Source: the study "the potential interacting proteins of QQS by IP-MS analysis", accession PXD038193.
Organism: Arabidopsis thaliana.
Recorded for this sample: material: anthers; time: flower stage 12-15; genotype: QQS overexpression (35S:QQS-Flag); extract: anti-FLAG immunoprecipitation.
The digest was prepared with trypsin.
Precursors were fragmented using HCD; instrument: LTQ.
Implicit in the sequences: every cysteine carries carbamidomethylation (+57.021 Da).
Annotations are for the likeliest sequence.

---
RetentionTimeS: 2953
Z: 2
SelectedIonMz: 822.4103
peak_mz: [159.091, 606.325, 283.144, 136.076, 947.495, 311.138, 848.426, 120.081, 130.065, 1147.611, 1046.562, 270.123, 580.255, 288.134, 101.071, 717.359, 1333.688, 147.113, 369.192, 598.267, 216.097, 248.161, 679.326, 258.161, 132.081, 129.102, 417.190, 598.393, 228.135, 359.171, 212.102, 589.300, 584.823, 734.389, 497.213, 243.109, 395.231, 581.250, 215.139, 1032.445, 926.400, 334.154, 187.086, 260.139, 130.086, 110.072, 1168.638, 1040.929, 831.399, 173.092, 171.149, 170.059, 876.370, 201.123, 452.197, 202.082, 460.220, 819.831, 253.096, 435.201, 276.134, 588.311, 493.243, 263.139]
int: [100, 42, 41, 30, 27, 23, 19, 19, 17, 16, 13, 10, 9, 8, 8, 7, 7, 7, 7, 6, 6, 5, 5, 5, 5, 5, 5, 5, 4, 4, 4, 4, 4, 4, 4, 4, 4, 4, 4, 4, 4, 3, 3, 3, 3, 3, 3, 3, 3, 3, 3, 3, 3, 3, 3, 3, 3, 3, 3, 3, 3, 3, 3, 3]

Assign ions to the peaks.
* 147.113 = y_1
* 248.161 = y_2
* 395.231 = y_3
* 606.325 = y_5
* 734.389 = y_6
* 848.426 = y_7
* 947.495 = y_8
* 1046.562 = y_9
* 1147.611 = y_10
* 1333.688 = y_11
* 311.138 = b_2
* 497.213 = b_3
* 598.267 = b_4
* 129.102 = y_1-H2O
* 130.086 = y_1-NH3
* 588.311 = y_5-H2O
* 589.300 = y_5-NH3
* 717.359 = y_6-NH3
* 831.399 = y_7-NH3
* 580.255 = b_4-H2O
* 679.326 = b_5-H2O
* 283.144 = a_2
* 201.123 = TV internal
* 212.102 = PN internal
* 243.109 = NQ internal
* 260.139 = WT-CO internal
* 270.123 = WT-H2O internal
* 288.134 = WT internal
* 334.154 = FW internal
* 359.171 = PNF internal
* 417.190 = FWT-H2O internal
* 435.201 = FWT internal
* 460.220 = PNFT internal
* 101.071 = Imm-Q
* 120.081 = Imm-F
* 136.076 = Imm-Y
* 159.091 = Imm-W

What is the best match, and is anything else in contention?
YFWTVVNQPNFTK
Confidence in the match: 0.99